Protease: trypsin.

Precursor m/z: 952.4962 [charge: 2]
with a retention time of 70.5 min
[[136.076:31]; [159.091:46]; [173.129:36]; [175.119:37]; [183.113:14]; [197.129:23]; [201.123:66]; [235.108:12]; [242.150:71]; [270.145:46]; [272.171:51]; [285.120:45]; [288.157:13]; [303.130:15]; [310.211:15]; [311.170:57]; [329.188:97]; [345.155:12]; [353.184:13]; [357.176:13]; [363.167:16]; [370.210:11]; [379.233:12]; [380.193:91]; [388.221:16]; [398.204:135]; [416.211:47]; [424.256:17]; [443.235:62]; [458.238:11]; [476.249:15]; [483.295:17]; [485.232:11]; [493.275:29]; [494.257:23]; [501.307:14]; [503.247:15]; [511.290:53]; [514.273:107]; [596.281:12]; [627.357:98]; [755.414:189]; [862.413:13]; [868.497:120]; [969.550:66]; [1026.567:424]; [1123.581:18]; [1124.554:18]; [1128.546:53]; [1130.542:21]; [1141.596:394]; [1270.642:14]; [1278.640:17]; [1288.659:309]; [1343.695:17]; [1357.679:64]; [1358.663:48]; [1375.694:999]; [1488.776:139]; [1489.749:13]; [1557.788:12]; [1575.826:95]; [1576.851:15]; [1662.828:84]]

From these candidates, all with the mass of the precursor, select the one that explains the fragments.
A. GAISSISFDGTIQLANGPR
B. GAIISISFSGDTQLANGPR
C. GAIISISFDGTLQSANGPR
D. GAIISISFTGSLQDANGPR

GAISSISFDGTIQLANGPR (A).

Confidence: confident, 99%
Annotated peaks: y1 (175.119); y2 (272.171); y4 (443.235); y5 (514.273); y6 (627.357); y7 (755.414); y8 (868.497); y9 (969.550); y10 (1026.567); y11 (1141.596); y12 (1288.659); y13 (1375.694); y14 (1488.776); y16 (1662.828); b3 (242.150); b5 (416.211); y11-H2O (1123.581); y12-H2O (1270.642); y13-H2O (1357.679); y13-NH3 (1358.663); b4-H2O (311.170); b5-H2O (398.204); b6-H2O (511.290); b16-H2O (1557.788); a5 (388.221); int. IS-CO (173.129); int. IS-H2O (183.113); int. IS (201.123); int. SF (235.108); int. ISS-H2O (270.145); int. ISS (288.157)